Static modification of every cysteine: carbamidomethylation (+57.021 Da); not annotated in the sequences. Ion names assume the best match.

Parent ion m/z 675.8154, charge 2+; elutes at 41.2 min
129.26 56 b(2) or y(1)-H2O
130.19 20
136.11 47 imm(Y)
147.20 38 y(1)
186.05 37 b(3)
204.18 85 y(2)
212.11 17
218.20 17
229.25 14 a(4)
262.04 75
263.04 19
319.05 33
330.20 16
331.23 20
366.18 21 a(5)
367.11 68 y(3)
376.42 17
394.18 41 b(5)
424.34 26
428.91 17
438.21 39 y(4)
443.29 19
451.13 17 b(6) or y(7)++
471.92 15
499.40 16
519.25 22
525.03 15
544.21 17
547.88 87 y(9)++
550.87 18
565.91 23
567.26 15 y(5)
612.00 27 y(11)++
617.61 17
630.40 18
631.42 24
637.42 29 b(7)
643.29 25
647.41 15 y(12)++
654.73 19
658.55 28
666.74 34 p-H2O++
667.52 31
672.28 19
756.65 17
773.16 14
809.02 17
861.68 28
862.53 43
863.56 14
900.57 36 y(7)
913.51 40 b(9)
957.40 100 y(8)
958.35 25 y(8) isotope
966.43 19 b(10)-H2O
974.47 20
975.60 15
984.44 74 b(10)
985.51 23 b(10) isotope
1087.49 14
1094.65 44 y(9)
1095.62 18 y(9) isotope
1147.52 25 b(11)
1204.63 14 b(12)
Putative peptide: GAGAHGWFEAYGK, confident
Modified residues: none; Precursor mass error: +0.7 ppm; Intensity explained: 58%; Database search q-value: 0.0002; Source protein: Catalase (katA, A0A1S1NVM4); Position in protein: 59-71; Organism: Methylorubrum extorquens; Precursor neutral mass: 1349.616 Da; Stretches of unproven order: none

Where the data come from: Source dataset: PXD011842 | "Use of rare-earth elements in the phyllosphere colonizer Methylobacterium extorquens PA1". The material is from Methylorubrum extorquens PA1. Sample details: strain: PA1; material: bacterial cells. The proteins underwent trypsin digestion. The instrument was Orbitrap Fusion, and the fragmentation method was HCD. MS2 resolution: low (0.5 m/z tolerance).